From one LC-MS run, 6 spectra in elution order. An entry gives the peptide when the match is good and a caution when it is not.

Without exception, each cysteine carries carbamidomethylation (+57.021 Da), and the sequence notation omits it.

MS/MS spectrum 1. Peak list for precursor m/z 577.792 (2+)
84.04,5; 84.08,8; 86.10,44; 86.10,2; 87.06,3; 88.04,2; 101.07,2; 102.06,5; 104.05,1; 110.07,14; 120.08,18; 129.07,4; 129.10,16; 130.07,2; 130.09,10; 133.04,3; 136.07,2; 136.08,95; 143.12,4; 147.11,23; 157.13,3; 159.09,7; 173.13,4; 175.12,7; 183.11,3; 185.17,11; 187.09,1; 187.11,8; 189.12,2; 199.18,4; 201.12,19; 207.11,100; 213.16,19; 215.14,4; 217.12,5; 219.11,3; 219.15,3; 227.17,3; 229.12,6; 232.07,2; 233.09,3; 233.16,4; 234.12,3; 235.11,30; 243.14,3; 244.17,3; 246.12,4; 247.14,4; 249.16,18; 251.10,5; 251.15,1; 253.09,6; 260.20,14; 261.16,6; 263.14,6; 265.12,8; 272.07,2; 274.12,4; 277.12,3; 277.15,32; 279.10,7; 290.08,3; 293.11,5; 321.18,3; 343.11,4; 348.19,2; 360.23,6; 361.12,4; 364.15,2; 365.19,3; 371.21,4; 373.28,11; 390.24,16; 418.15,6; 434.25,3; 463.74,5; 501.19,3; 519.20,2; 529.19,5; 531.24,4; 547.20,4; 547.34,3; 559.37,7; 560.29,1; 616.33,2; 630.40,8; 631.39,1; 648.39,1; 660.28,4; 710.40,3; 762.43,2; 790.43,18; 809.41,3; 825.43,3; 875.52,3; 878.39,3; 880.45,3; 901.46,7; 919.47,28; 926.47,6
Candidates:
#1 AYECAWLLK picked at isotope +1 (high)
PTMs: only the fixed ones
Bond coverage: 7 of 8
Protein match: Cubilin (PSYICH_LOCUS4490, A0A9P0G9V9)
Protein's organism: Psylliodes chrysocephalus
Assignments: E-H2O immonium 84.04; K-NH3 immonium 84.08; L/I immonium 86.10; E immonium 102.06; y1-H2O 129.10; y1-NH3 130.09; C(cam) immonium 133.04; Y immonium 136.08; y1 147.11; W immonium 159.09; LL-CO internal 199.18; a2 207.11; LL internal 227.17; CA internal 232.07; b2 235.11; y2 260.20; YE-CO internal 265.12; EC-H2O internal 272.07; EC internal 290.08; YE internal 293.11; ECA-H2O internal 343.11; ECA internal 361.12; b3 364.15; AWL internal 371.21; y3 373.28; CAWL internal 531.24; ECAW internal 547.20; y4 559.37; y5 630.40; y6 790.43; y7-H2O 901.46; y7 919.47

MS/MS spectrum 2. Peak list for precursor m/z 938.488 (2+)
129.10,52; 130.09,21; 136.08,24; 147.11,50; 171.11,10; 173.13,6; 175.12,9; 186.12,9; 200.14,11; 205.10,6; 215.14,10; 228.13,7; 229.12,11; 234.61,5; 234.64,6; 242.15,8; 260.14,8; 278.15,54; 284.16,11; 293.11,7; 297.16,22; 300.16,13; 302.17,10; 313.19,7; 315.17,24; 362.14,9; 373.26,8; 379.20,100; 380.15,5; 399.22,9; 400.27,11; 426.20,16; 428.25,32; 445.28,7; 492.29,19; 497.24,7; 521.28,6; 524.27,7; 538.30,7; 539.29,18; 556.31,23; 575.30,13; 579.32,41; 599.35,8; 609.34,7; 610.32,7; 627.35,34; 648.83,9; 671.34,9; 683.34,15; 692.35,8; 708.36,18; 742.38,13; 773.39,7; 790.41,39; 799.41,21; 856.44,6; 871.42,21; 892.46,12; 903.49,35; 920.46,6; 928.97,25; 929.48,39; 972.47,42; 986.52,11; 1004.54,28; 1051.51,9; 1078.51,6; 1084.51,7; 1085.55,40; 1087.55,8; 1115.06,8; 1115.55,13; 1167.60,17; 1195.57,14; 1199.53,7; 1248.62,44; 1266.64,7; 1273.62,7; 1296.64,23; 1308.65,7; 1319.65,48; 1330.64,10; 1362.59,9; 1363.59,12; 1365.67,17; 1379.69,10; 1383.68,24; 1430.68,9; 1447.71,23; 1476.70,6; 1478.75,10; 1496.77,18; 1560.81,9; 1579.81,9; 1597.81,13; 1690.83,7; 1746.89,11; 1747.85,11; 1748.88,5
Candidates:
#1 KGELQAYLTYESITMK picked at isotope +1 (high)
PTMs: none
Bond coverage: 14 of 15
Protein match: Apolipophorin (PSYICH_LOCUS3168, A0A9P0CET2)
Protein's organism: Psylliodes chrysocephalus
Assignments: y1-H2O 129.10; y1-NH3 130.09; Y immonium 136.08; y1 147.11; b2 186.12; LT internal 215.14; LQ internal 242.15; y2-H2O 260.14; y2 278.15; SIT-H2O internal 284.16; YE internal 293.11; b3-H2O 297.16; GEL internal 300.16; SIT internal 302.17; LQA internal 313.19; b3 315.17; YES-H2O internal 362.14; y3 379.20; YES internal 380.15; b4 428.25; y4 492.29; b5-H2O 538.30; b5-NH3 539.29; b5 556.31; b10-H2O++ 575.30; y5 579.32; a6 599.35; b6-H2O 609.34; b6-NH3 610.32; b6 627.35; b11++ 648.83; b12-H2O++ 683.34; b12++ 692.35; y6 708.36; b7-NH3 773.39; b7 790.41; b14++ 799.41; y7 871.42; b8 903.49; precursor-H2O++ 928.97; precursor-NH3++ 929.48; y8 972.47; b9-H2O 986.52; b9 1004.54; y9 1085.55; b10 1167.60; y10 1248.62; b11 1296.64; y11 1319.65; b12-H2O 1365.67; b12 1383.68; y12-NH3 1430.68; y12 1447.71; b13-H2O 1478.75; b13 1496.77; y13 1560.81; b14-H2O 1579.81; b14 1597.81

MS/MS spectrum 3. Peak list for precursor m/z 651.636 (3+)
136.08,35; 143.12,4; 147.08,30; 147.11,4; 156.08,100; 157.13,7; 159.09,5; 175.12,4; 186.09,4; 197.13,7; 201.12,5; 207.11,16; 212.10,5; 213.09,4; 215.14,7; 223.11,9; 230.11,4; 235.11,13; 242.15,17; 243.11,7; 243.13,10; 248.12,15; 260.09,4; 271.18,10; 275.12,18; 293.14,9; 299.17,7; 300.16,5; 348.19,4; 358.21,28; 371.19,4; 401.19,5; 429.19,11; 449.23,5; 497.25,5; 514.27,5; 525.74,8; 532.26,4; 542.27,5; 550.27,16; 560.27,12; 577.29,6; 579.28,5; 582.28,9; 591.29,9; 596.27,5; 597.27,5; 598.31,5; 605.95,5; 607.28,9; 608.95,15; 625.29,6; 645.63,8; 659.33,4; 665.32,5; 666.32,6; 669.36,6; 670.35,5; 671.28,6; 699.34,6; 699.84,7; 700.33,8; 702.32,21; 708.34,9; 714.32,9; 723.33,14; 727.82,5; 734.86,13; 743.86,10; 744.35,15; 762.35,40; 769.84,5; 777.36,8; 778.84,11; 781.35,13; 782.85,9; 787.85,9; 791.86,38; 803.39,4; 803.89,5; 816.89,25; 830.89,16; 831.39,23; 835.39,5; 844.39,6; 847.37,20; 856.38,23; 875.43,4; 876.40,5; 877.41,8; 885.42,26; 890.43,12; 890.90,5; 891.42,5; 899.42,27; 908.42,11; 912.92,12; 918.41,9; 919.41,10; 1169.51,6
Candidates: unidentified

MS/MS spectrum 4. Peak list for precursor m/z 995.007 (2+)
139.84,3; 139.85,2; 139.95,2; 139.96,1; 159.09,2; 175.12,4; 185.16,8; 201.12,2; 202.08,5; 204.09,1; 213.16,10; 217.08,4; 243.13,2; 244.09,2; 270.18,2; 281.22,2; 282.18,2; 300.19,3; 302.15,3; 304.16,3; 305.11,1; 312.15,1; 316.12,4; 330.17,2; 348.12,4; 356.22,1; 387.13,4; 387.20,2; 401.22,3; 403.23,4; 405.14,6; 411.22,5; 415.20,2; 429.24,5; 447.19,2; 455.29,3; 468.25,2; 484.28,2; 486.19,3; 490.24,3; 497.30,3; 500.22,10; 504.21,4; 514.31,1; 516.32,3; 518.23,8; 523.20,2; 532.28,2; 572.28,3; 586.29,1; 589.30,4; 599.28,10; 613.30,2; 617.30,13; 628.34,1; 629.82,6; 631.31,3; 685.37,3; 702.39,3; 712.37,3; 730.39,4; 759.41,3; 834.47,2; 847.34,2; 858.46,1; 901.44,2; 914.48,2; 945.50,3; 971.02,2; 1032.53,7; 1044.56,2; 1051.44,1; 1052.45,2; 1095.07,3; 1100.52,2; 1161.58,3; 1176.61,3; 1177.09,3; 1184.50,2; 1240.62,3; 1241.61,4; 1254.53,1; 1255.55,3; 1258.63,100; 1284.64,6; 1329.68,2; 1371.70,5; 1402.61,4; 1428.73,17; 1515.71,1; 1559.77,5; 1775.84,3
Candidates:
#1 VISEMGLPESSVNEIVER picked at isotope +1 (high)
PTMs: none
Bond coverage: 15 of 17
Protein match: Uncharacterized protein (PSYICH_LOCUS7077, A0A9P0G8S9)
Protein's organism: Psylliodes chrysocephalus
Assignments: y1 175.12; a2 185.16; IS internal 201.12; b2 213.16; SE internal 217.08; EI internal 243.13; NE internal 244.09; b3-H2O 282.18; b3 300.19; MGL internal 302.15; y2 304.16; ISE-H2O internal 312.15; ISE internal 330.17; SEM internal 348.12; y3 403.23; SEMG internal 405.14; b4-H2O 411.22; b4 429.24; y4 516.32; y10-H2O++ 572.28; a6 589.30; b6-H2O 599.28; b6 617.30; y5-NH3 628.34; y11++ 629.82; a7 702.39; b7-H2O 712.37; b7 730.39; y6 759.41; y7 858.46; y8 945.50; y9 1032.53; y10 1161.58; y11-H2O 1240.62; y11-NH3 1241.61; y11 1258.63; y12 1371.70; y13 1428.73; y14 1559.77; y16 1775.84

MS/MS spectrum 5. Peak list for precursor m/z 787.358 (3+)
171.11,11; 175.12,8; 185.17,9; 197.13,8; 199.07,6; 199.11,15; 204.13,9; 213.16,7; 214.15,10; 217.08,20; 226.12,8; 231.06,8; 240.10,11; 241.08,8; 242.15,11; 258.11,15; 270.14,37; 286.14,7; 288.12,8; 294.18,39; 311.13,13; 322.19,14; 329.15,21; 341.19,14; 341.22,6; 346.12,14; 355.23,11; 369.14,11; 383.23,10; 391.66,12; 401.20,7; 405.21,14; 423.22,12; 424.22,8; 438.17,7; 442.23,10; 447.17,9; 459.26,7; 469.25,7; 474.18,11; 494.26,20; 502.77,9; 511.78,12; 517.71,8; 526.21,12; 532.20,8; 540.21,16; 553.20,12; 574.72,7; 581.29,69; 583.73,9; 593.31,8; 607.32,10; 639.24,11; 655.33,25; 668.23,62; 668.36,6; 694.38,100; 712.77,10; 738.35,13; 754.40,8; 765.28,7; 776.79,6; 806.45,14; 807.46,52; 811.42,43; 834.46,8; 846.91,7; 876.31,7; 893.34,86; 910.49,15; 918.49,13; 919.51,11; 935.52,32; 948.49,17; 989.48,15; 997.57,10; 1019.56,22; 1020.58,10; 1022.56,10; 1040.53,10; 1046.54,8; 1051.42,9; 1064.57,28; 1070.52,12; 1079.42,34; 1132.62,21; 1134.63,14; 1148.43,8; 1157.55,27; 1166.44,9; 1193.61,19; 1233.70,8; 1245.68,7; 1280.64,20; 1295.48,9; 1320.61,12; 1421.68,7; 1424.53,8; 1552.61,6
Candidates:
#1 DDANHDPQWSEEQIISAEFK picked at isotope +1 (high)
PTMs: none
Bond coverage: 15 of 19
Protein match: PurE domain-containing protein (PSYICH_LOCUS7516, A0A9P0GA29)
Protein's organism: Psylliodes chrysocephalus
Assignments: SE-H2O internal 199.07; QI-CO internal 214.15; SE internal 217.08; PQ internal 226.12; b2 231.06; EQ-H2O internal 240.10; QI internal 242.15; EQ internal 258.11; SAE internal 288.12; y2 294.18; SEE internal 346.12; QII internal 355.23; ISAE internal 401.20; y3-H2O 405.21; y3 423.22; b8-H2O++ 438.17; b8++ 447.17; y8-H2O++ 459.26; SEEQ internal 474.18; y4 494.26; WSEE internal 532.20; b9++ 540.21; b5 553.20; b10-H2O++ 574.72; y5 581.29; b10++ 583.73; b11-H2O++ 639.24; b6 668.23; y6 694.38; b12++ 712.77; b7 765.28; y7 807.46; b8-NH3 876.31; b8 893.34; y8-NH3 918.49; y8 935.52; a9 1051.42; y9 1064.57; b9 1079.42; b10-H2O 1148.43; b10 1166.44; y10 1193.61; y11 1280.64; b11 1295.48; b12 1424.53

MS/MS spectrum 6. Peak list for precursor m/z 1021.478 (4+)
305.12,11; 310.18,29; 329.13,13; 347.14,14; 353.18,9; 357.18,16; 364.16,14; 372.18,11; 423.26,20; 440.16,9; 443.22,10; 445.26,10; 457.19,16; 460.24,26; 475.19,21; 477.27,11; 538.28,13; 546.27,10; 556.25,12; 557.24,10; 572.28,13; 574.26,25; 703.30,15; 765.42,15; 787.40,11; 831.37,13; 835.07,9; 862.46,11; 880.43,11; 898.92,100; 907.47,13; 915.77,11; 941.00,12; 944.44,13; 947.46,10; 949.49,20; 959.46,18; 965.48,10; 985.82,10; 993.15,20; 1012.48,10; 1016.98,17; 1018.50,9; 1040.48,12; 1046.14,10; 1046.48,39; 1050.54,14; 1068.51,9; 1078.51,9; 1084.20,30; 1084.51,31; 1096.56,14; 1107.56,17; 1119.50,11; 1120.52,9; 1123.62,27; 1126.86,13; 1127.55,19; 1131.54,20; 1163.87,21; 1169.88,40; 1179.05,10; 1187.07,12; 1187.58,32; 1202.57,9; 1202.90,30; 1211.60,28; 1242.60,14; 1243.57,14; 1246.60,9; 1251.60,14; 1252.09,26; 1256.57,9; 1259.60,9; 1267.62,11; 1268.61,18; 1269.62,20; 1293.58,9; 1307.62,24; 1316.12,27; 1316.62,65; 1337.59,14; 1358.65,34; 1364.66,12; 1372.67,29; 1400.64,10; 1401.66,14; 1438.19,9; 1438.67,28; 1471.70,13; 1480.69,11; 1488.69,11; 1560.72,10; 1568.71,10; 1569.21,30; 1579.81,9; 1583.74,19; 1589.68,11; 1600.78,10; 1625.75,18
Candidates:
#1 MAGSQVEQLCTMIEECNGLDKIEALQNHDNIDIYK picked at isotope +3 (medium)
#2 MAGSQVEQLCTMIEECN(+0.98)GLDKIEALQNHDNIDIYK picked at isotope +2 (very low)
Protein match: Importin subunit alpha (PSYICH_LOCUS13684, A0A9P0GFE4)
Protein's organism: Psylliodes chrysocephalus
Assignments for the leading candidate: y2 310.18; b4-H2O 329.13; b4 347.14; QVE internal 357.18; GSQV internal 372.18; y3 423.26; b5-H2O 457.19; b5 475.19; y4 538.28; a6 546.27; b6-H2O 556.25; b6-NH3 557.24; b6 574.26; b7 703.30; y6 765.42; b8 831.37; y7 880.43; y15++ 907.47; b9 944.44; y26+++ 1046.14; y26+++ isotope 1046.48; y9 1131.54; y20++ 1187.07; y20++ isotope 1187.58; y30+++ 1202.57; y10-NH3 1242.60; y21++ 1251.60; y21++ isotope 1252.09; y10 1259.60; y22-NH3++ 1307.62; y22++ 1316.12; y22++ isotope 1316.62; y11 1372.67; y24++ 1438.19; y25++ 1488.69; b14-H2O 1560.72; y26++ 1568.71; y26++ isotope 1569.21

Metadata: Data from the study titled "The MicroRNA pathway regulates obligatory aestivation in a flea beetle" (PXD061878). Taxon: Psylliodes chrysocephalus. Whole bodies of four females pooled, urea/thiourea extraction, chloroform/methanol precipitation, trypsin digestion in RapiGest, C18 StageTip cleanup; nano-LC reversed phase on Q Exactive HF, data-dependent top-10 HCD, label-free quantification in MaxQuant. Recorded for this sample: material: whole body, adult females (pool of 4). The proteins had been digested by trypsin. Fragmentation technique: HCD.